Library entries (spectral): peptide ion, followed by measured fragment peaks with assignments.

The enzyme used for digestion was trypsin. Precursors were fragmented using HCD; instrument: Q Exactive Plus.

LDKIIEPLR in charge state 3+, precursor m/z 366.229
102.055	5	imm. E
103.054	5	?
110.071	34	?
112.087	4	imm. R-NH3
115.087	14	?
120.081	100	?
129.102	35	?
130.086	11	?
132.081	7	?
136.076	13	?
143.082	7	?
143.118	5	?
147.113	16	?
157.133	5	?
158.093	8	y1-NH3
159.058	4	?
159.092	10	?
175.119	38	y1
187.087	12	?
199.180	7	?
201.123	20	a2
203.048	5	?
215.139	6	?
219.149	11	?
221.128	8	?
226.118	10	?
229.118	6	b2
230.129	10	?
244.129	6	?
251.150	4	?
258.123	9	?
260.197	8	?
262.139	13	?
271.176	5	y2-NH3
272.171	6	?
288.203	34	y2
299.139	5	?
328.185	6	?
332.171	5	?
339.203	5	b3-H2O
357.213	7	b3
375.224	7	?
379.209	8	?
385.257	26	y3
387.271	9	?
401.288	4	?
403.228	11	?
433.753	6	?
474.293	17	?
488.307	10	?
502.296	7	?
514.297	8	y4
514.372	4	?
526.276	18	?
573.353	8	?
587.376	11	?
599.285	10	?
617.353	6	?
627.382	15	y5
630.376	6	?
658.414	5	?
663.336	8	?
736.353	6	?
740.465	15	y6
Conf.: 99%

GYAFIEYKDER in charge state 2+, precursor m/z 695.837
101.071	20	?
102.055	15	imm. E
110.071	50	?
120.081	57	imm. F
129.102	98	?
130.086	18	?
136.076	60	imm. Y
147.113	29	?
156.077	10	?
158.092	10	y1-NH3
159.092	11	?
159.112	11	?
171.112	22	?
173.128	12	?
175.119	68	y1
185.092	12	?
185.164	42	?
187.072	11	?
187.108	12	?
191.117	13	internal AF-CO
193.097	70	a2
201.124	12	?
213.087	11	?
213.160	54	?
216.098	12	?
219.112	13	internal AF
221.092	83	b2
227.176	11	?
228.134	14	?
233.164	23	?
243.134	13	internal IE
244.092	11	?
272.170	14	?
292.129	77	b3
326.243	26	?
381.211	33	?
383.194	10	?
411.201	15	a4
432.258	31	?
439.197	13	b4
482.314	21	?
501.303	15	?
547.284	15	y4
606.274	18	?
610.404	43	?
681.438	17	?
710.344	35	y5
716.356	30	?
765.403	13	?
776.375	18	?
795.475	11	?
822.425	32	?
839.389	100	y6
882.515	34	?
889.458	30	?
952.472	77	y7
953.562	47	?
954.552	20	?
959.475	14	?
1066.627	19	?
1099.544	34	y8
1170.579	22	y9
1171.568	16	?
1179.694	11	?
Conf.: 98%